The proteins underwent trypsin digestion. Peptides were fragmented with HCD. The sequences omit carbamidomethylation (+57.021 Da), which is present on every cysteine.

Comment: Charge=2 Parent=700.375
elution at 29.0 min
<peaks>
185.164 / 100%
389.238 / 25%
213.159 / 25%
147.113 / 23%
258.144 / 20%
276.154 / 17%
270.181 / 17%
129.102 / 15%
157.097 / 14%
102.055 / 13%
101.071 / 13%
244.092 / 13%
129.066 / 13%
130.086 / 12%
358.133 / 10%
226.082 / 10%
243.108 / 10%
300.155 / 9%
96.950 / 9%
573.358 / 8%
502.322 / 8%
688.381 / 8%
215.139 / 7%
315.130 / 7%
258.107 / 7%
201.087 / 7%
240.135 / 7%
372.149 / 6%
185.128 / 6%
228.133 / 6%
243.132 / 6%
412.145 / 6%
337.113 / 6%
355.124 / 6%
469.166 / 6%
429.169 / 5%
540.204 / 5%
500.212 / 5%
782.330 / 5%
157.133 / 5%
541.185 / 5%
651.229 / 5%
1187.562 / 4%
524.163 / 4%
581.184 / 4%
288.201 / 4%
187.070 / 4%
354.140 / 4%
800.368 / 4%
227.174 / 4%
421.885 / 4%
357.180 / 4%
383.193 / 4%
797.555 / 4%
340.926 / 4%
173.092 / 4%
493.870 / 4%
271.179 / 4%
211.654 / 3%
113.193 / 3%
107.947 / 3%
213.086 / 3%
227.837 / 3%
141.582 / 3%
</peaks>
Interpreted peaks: 147.11 [y1+ +K]; 276.15 [y2+ +E]; 389.24 [y3+ +L]; 502.32 [y4+ +I]; 573.36 [y5+ +A]; 688.38 [y6+ +D]; 213.16 [b2+ +VL]; 270.18 [b3+ +G]; 129.10 [y1-H2O+]; 130.09 [y1-NH3+]; 258.14 [y2-H2O+]; 185.16 [a2+]; 129.07 [int. GA]; 157.13 [int. AI-CO]; 173.09 [int. AE-CO]; 185.13 [int. AI]; 187.07 [int. DA]; 201.09 [int. AE]; 215.14 [int. LE-CO]; 226.08 [int. EN-H2O]; 227.17 [int. IL]; 243.11 [int. NQ]; 243.13 [int. LE]; 244.09 [int. EN]; 258.11 [int. GAE]; 300.16 [int. DAI]; 315.13 [int. AEN]; 354.14 [int. ENQ-H2O]; 358.13 [int. NQD]; 372.15 [int. ENQ]; 429.17 [int. NQDA]; 101.07 [imm Q]; 102.06 [imm E]
Proposed sequence: VLGAENQDAILEK
Match probability: 0.45
Other contenders: IVGAENQDAILEK (0.45)
More than one sequence is compatible with the scan.
Measured neutral mass: 1398.735 Da